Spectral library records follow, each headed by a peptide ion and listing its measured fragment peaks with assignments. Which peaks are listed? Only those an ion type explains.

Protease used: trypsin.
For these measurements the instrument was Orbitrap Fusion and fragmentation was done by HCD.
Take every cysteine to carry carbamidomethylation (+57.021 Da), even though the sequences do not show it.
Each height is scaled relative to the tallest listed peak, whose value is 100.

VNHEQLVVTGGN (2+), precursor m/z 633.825
133.06|87 y(1); 159.08|15 int TG; 173.06|36 y(2)-NH3; 190.08|57 y(2);
201.12|17 int VT; 216.10|27 int TGG; 230.08|14 y(3)-NH3; 247.10|55 y(3);
315.17|7 int VTGG; 330.14|11 y(4)-H2O; 331.12|19 y(4)-NH3; 348.15|82 y(4);
351.18|11 b(3); 361.18|9 b(6)++; 410.72|7 b(7)++; 429.21|7 y(5)-H2O;
447.22|24 y(5); 480.22|18 b(4); 608.28|31 b(5); 693.37|10 a(6);
704.34|16 b(6)-NH3; 721.36|83 b(6); 792.44|17 a(7); 803.41|17 b(7)-NH3;
820.43|100 b(7); 891.51|8 a(8); 919.50|36 b(8); 1134.58|9 b(11)
Confidence: very high, 99%

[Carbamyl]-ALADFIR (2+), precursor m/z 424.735
120.08|8 Imm-F; 157.13|35 int LA-CO; 158.09|3 y(1)-NH3; 175.12|24 y(1);
185.13|13 int LA; 187.07|2 int AD; 200.14|3 a(2); 228.13|19 b(2);
233.16|4 int FI-CO; 235.11|2 int DF-CO; 261.16|2 int FI; 263.10|3 int DF;
271.18|9 a(3); 288.20|6 y(2); 299.17|2 b(3); 300.16|4 int LAD;
334.14|7 int ADF; 376.19|1 int DFI; 418.24|4 y(3)-NH3; 435.27|48 y(3);
447.22|2 int LADF; 533.27|3 y(4)-NH3; 550.30|46 y(4); 603.33|1 y(5)-H2O;
604.31|2 y(5)-NH3; 621.33|100 y(5); 734.42|25 y(6)
Confidence: high, 85%